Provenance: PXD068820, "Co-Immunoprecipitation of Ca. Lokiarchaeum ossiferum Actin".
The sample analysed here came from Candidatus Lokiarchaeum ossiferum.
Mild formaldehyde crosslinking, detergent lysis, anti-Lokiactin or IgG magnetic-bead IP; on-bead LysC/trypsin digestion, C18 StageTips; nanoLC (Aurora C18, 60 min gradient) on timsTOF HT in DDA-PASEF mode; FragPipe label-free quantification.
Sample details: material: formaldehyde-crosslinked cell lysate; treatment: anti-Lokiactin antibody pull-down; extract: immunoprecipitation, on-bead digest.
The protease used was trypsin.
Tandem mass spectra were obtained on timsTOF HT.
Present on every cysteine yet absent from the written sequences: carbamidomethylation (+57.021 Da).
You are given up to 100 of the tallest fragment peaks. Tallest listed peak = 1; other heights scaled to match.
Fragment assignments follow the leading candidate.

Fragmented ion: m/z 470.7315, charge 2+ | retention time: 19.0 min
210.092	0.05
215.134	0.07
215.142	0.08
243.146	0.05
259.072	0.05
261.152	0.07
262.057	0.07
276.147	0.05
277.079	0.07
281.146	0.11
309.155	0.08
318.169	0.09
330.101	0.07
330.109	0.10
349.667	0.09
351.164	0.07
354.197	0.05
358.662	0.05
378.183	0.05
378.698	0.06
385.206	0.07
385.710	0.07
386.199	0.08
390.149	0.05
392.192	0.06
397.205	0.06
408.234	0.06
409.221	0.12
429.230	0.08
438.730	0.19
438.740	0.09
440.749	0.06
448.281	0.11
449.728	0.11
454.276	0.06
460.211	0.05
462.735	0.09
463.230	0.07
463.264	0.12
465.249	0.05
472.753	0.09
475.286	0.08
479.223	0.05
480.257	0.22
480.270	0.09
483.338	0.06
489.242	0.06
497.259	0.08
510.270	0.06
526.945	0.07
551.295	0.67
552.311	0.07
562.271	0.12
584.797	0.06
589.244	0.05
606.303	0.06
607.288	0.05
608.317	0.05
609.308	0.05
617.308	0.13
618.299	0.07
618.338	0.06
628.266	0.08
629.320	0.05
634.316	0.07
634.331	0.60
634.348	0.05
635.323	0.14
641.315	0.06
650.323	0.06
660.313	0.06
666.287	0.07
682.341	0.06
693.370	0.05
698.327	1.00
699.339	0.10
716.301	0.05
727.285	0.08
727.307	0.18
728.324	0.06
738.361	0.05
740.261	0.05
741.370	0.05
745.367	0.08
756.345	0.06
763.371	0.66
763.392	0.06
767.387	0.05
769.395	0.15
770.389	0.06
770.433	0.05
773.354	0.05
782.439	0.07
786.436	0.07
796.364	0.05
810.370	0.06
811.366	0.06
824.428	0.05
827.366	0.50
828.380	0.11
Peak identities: 215.142 [a2] | 276.147 [y5^2] | 349.667 [y6^2] | 392.192 [y3-NH3] | 397.205 [b4-CH4SO] | 409.221 [y3] | 438.730 [precursor-CH4SO^2] | 463.230 [y4-NH3] | 480.257 [y4] | 551.295 [y5] | 634.331 [y6-CH4SO] | 698.327 [y6] | 763.371 [y7-CH4SO] | 827.366 [y7]
Candidates:
1) IEM(+15.99)AAYAR - good, 95%
Elemental formula: C40H65N11O13S
Calculated monoisotopic mass: 939.4484 Da
Intensity explained: 42%
Bond coverage: 5 of 7
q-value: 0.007
Protein: Crotonobetainyl-CoA reductase (NEF87_001191, A0ABY6HN16)
Protein's organism: Candidatus Lokiarchaeum
Neutral mass: 939.448 Da
Residues whose order the peaks leave open: Y6-R8